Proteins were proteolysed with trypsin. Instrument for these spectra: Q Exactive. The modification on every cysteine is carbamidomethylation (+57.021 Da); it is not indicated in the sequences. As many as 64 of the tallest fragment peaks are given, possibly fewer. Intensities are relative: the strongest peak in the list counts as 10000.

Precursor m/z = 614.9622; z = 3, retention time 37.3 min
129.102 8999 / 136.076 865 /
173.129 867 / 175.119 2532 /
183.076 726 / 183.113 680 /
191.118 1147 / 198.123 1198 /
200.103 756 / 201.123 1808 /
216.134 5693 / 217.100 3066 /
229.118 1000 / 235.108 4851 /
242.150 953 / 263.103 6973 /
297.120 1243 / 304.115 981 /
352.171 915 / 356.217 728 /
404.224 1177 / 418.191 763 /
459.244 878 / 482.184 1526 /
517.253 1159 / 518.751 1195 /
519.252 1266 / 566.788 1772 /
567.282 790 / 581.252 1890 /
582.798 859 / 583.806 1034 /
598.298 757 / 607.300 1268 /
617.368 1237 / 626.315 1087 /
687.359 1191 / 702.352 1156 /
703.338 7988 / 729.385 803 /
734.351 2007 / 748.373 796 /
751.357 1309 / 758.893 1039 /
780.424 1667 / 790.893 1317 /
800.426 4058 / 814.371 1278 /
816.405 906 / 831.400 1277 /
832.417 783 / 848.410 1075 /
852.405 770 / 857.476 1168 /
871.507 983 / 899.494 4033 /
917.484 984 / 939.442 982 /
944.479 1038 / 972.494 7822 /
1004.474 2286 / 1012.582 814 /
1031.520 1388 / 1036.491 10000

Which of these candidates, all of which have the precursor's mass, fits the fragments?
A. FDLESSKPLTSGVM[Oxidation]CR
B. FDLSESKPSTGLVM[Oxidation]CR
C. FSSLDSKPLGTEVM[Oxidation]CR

B (FDLSESKPSTGLVM[Oxidation]CR). The matched b and y ions number 12 for A, 14 for B and 5 for C.

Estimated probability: 99%
Assigned peaks:
175.12 → y1+
235.11 → a2+
263.10 → b2+
304.12 → internal SES
418.19 → y7-NH3++
482.18 → y3+
517.25 → y4-CH4SO+
518.75 → y9++
519.25 → y9++ isotope
581.25 → y4+
582.80 → y10++
626.32 → y11++
687.36 → y6-CH4SO+
702.35 → y13-CH4SO++
734.35 → y13++
751.36 → y6+
758.89 → y14-CH4SO++
790.89 → y14++
816.41 → y15-CH4SO++
848.41 → y15++
852.41 → y7+
939.44 → y8+
972.49 → y9-CH4SO+
1036.49 → y9+